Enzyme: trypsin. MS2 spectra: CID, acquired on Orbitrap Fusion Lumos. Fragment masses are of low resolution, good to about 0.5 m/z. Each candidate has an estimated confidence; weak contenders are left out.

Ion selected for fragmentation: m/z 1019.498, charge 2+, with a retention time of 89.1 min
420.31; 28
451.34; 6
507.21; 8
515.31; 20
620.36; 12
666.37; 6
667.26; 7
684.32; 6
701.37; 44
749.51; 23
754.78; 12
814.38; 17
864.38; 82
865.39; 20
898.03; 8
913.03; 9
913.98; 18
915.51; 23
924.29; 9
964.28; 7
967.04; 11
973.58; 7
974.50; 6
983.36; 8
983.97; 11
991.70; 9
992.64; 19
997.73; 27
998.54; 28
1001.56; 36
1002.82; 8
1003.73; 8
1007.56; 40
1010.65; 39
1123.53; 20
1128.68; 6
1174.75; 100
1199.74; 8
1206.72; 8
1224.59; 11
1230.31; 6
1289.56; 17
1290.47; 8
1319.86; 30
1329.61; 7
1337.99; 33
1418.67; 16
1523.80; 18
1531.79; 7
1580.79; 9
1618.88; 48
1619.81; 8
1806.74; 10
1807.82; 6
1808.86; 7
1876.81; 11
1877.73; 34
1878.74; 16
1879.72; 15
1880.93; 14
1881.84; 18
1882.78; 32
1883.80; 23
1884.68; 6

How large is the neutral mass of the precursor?
Taking the proton mass 1.00728 off the m/z and then multiplying by 2 gives 2036.981 Da.

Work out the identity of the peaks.
- 420.31: b1
- 507.21: b2
- 515.31: y5
- 620.36: b3
- 684.32: y6-NH3
- 701.37: y6
- 749.51: b4
- 814.38: y7
- 864.38: b5
- 865.39: b5 isotope
- 915.51: y8
- 1010.65: p-H2O 2+
- 1123.53: b7
- 1174.75: y10
- 1206.72: b8-H2O
- 1224.59: b8
- 1289.56: y11
- 1290.47: y11 isotope
- 1337.99: b9
- 1418.67: y12
- 1523.80: b10
- 1531.79: y13
- 1580.79: b11
- 1618.88: y14
- 1619.81: y14 isotope
- 1806.74: b13
- 1807.82: b13 isotope

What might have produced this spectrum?
[TMTpro]-DSLEDC[Carbamidomethyl]VTIWGPEGR
Estimated confidence: confident

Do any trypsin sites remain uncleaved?
No site was missed.

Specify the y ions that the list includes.
y5, y6, y7, y8, y10, y11, y12, y13 and y14.